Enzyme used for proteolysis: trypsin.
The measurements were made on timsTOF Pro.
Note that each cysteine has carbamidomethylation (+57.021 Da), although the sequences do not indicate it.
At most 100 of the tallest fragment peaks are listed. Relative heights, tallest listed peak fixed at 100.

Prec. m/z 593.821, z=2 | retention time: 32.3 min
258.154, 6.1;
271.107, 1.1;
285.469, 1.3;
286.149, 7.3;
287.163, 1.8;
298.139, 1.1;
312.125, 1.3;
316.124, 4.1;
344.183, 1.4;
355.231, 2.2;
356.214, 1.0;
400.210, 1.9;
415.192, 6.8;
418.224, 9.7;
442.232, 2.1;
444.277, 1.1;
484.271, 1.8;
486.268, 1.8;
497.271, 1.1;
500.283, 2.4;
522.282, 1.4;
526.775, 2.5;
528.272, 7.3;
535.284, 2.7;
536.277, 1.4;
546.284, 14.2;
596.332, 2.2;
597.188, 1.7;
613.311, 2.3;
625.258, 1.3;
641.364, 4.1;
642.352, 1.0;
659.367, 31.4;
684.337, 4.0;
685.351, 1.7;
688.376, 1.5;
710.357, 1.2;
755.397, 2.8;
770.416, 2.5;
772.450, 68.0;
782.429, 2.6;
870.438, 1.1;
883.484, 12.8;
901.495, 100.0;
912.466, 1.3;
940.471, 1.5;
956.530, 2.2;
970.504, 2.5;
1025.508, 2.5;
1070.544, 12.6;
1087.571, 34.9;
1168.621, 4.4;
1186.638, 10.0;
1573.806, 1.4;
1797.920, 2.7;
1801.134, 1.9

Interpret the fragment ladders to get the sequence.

The precursor sits at m/z 593.821 with charge 2+, so the neutral mass is 1185.627 Da.

The y ladder begins at 19.018 (water plus a proton) and is read from the C-terminus:
y 418.224: +399.206 = residues left unassigned
y 546.284: +128.060 = Q
y 659.367: +113.083 = L/I
y 772.450: +113.083 = L/I
y 901.495: +129.045 = E
y 1087.571: +186.076 = W
MH+ minus the last y ion: 99.06 = V

The b-ion series, read from the N-terminus, with a start of 1.007 (one proton):
b2 286.149: +285.142 = tentatively E + R, or V + W, order unknown
b3 415.192: +129.043 = E
b4 528.272: +113.080 = L/I
b5 641.364: +113.092 = L/I

Reading, N- to C-terminus: VWELLQ{399.206} (unresolved stretches are given as masses). L is written for L/I.

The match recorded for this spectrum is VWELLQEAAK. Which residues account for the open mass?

399.206 = EAAK (calculated 399.212)
Total: 1185.639 Da calculated, 1185.627 Da from the precursor.

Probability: 99%
Peaks accounted for:
258.154  a2
286.149  b2
316.124  internal-WE
355.231  internal-LLQ
356.214  internal-ELL
400.210  y4-H2O
415.192  b3
418.224  y4
484.271  internal-ELLQ
500.283  a4
528.272  b4
535.284  y9-H2O++
546.284  y5
641.364  b5
642.352  y6-NH3
659.367  y6
772.450  y7
883.484  y8-H2O
901.495  y8
1070.544  y9-NH3
1087.571  y9
1186.638  parent